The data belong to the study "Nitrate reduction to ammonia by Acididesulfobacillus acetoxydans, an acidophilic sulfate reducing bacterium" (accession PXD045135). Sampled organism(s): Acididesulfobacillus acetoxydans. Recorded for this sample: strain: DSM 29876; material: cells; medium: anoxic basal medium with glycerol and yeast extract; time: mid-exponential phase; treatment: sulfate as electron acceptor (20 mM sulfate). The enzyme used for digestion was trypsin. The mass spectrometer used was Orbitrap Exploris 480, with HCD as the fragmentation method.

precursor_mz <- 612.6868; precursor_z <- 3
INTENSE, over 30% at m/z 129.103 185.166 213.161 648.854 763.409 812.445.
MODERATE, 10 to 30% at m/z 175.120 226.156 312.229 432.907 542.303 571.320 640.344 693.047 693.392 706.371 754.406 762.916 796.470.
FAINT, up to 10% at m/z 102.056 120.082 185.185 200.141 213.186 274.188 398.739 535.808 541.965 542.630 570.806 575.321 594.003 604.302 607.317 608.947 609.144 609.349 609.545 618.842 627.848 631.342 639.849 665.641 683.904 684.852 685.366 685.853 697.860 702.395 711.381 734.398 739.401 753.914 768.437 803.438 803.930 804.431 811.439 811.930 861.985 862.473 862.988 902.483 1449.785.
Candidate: LVVIDPEGGRQPMLRR (0.99)
Molecular formula: C79H138N26O22S
Theoretical neutral mass: 1835.0200 Da
Precursor mass error: +10.1 ppm
Explained intensity: 54%
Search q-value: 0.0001
Protein's organism: Acididesulfobacillus acetoxydans
Neutral mass: 1835.039 Da
Residues whose order the peaks leave open: P6-E7, G8-R15
Peaks accounted for: {"102.06": "immonium E", "175.12": "y1", "185.17": "a2", "213.16": "b2", "312.23": "b3", "535.81": "y9 2+", "541.97": "y14 3+", "542.30": "y14 3+ isotope", "639.85": "y11-H2O 2+", "640.34": "y11-NH3 2+", "648.85": "y11 2+", "697.86": "y12-NH3 2+", "706.37": "y12 2+", "753.91": "y13-H2O 2+", "754.41": "y13-NH3 2+", "762.92": "y13 2+", "803.44": "y14-H2O 2+", "803.93": "y14-NH3 2+", "804.43": "y14-NH3 2+ isotope", "812.45": "y14 2+", "861.99": "y15 2+", "862.47": "b9-H2O"}